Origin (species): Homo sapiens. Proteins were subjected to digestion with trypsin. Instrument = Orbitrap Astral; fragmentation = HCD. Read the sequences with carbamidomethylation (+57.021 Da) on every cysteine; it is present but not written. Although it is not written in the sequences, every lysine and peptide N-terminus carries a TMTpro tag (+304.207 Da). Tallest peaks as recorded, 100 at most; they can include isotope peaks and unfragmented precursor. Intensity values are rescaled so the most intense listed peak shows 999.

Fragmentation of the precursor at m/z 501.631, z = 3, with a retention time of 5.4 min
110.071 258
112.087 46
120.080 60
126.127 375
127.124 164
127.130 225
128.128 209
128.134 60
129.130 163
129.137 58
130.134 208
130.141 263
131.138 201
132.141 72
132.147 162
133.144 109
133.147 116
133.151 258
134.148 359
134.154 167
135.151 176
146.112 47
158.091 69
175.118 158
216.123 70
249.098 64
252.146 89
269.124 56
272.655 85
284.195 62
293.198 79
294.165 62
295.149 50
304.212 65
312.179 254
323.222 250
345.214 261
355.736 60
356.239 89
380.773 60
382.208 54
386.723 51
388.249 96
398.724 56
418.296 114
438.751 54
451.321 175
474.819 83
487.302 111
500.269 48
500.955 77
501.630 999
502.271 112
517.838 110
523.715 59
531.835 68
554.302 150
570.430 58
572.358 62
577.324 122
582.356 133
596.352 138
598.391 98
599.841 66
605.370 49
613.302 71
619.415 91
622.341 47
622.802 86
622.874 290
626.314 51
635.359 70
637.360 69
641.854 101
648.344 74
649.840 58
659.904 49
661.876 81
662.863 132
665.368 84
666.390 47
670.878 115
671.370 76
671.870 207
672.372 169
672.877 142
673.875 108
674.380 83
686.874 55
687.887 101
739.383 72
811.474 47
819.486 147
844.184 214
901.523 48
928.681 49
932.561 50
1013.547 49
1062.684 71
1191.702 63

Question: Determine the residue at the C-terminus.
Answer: That is arginine (R).

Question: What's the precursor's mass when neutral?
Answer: Take the m/z, subtract 1.00728, multiply what remains by 3, and you get 1501.871 Da.

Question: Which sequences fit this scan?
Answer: {"LRDFLLEHR": "99%"}

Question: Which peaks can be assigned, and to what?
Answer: 110.07 -> Imm-H; 112.09 -> Imm-R-NH3; 120.08 -> Imm-F; 126.13 -> tag reporter; 127.12 -> tag reporter; 127.13 -> tag reporter; 128.13 -> tag reporter; 128.13 -> tag reporter; 129.13 -> tag reporter; 129.14 -> tag reporter; 130.13 -> tag reporter; 130.14 -> tag reporter; 131.14 -> tag reporter; 132.14 -> tag reporter; 132.15 -> tag reporter; 133.14 -> tag reporter; 133.15 -> tag reporter; 133.15 -> tag reporter; 134.15 -> tag reporter; 134.15 -> tag reporter; 135.15 -> tag reporter; 158.09 -> y1-NH3; 175.12 -> y1; 294.17 -> y2-H2O; 295.15 -> y2-NH3; 312.18 -> y2; 345.21 -> b3^2; 398.72 -> y6-H2O^2; 418.30 -> b1; 501.63 -> prec^3; 531.84 -> b6^2; 554.30 -> y4; 596.35 -> b7^2; 1191.70 -> b7

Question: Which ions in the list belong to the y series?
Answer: y1, y2 and y4.